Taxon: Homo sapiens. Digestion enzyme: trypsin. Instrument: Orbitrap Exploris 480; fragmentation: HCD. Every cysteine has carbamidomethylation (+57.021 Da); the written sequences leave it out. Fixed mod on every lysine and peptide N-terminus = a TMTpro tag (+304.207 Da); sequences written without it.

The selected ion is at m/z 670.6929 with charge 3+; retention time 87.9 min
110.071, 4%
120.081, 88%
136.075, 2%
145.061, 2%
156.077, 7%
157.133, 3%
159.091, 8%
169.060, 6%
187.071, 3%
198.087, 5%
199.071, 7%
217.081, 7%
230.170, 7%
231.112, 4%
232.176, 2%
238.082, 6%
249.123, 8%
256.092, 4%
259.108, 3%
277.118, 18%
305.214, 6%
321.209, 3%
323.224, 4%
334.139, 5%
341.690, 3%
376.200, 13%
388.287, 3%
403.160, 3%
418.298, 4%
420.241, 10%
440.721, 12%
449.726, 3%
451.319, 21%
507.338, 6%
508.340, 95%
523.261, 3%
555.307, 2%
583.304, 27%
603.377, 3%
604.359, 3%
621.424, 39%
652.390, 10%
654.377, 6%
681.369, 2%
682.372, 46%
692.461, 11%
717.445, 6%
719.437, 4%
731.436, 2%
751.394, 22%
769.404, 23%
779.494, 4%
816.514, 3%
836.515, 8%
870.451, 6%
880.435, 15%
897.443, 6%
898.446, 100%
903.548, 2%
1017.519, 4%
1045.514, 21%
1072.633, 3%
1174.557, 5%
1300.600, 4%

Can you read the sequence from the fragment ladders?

A neutral mass of 2009.057 Da follows from the precursor at m/z 670.6929 with charge 3+.

In the y series, reading runs from the C-terminus and begins at water plus a proton (19.018):
y1 451.319: +432.301 = K(+304.21)
y2 508.340: +57.021 = G
y3 621.424: +113.084 = L/I
y4 692.461: +71.037 = A
y5 779.494: +87.033 = S
y6 836.515: +57.021 = G
Remainder from the last y ion to MH+: 1173.55 = an unresolved gap

From the N-terminus, the b series, with one proton (1.007) as its origin:
b1 420.241: +419.234 = D with the terminal +304.21
b2 583.304: +163.063 = Y
b3 682.372: +99.068 = V
b4 769.404: +87.032 = S
b5 898.446: +129.042 = a mass that would fit E
b6 1045.514: +147.068 = F
b7 1174.557: +129.043 = E

Sequence with mass gaps: DYVS{129.042}FEGSALGK. I and L are not distinguished.

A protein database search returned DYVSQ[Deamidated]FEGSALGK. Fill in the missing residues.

129.042 = Q[Deamidated] (calculated 129.043)
Peptide mass: 2009.060 Da (calculated).

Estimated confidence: 0.99
Ion assignments: 120.081 is Imm-F, 136.075 is Imm-Y, 145.061 is int(GS), 169.060 is int(EG-H2O), 187.071 is int(EG), 199.071 is int(SQ[Deamidated]-H2O), 217.081 is int(SQ[Deamidated]), 249.123 is int(Q[Deamidated]F-CO), 277.118 is int(Q[Deamidated]F), 305.214 is intact tag, 334.139 is int(FEG), 420.241 is b1+, 451.319 is y1+, 508.340 is y2+, 555.307 is a2+, 583.304 is b2+, 621.424 is y3+, 654.377 is a3+, 682.372 is b3+, 692.461 is y4+, 751.394 is b4-H2O+, 769.404 is b4+, 779.494 is y5+, 836.515 is y6+, 870.451 is a5+, 880.435 is b5-H2O+, 898.446 is b5+, 1017.519 is a6+, 1045.514 is b6+, 1174.557 is b7+, 1300.600 is b9-H2O+